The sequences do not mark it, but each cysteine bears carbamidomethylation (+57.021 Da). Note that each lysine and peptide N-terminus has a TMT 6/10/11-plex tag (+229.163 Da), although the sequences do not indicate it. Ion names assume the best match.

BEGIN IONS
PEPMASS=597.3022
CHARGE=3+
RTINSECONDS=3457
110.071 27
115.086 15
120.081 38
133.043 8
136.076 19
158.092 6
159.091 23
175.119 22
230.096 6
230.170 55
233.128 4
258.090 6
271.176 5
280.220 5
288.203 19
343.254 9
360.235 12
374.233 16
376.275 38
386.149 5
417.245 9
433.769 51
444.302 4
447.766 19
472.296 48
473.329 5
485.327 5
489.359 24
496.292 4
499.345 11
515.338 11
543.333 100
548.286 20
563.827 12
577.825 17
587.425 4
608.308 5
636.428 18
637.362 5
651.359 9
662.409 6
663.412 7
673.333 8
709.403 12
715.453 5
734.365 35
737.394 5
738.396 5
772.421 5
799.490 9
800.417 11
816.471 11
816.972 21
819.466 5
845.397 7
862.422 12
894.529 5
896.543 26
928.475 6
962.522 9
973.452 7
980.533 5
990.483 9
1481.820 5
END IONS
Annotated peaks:
133.04: Imm-C(cam)
158.09: y1-NH3
159.09: Imm-W
175.12: y1
230.17: cleaved tag
271.18: y2-NH3
288.20: y2
343.25: b1
386.15: int. PCQ
417.25: y3
444.30: a2
472.30: b2
515.34: a3
543.33: b3
548.29: y4
734.37: y5
772.42: a5
800.42: b5
845.40: y6-NH3
862.42: y6
928.48: b6
973.45: y7-NH3
990.48: y7
Putative peptide: LEAPCQQWMELR - 99%
PTMs: only the fixed ones
Monoisotopic mass: 1788.8854 Da
Share of listed intensity explained: 46%
Bonds covered: 10 of 11
Source protein: 5-hydroxyisourate hydrolase (Urah, Q9CRB3)
Protein's organism: Mus musculus

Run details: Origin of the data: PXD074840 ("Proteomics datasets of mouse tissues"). The sample was prepared from Mus musculus. Sample conditions: strain: C57BL/6N; sex: male and female mixed in TMT set. Cleavage enzyme: trypsin. Instrument and fragmentation method: Orbitrap Exploris 240, HCD.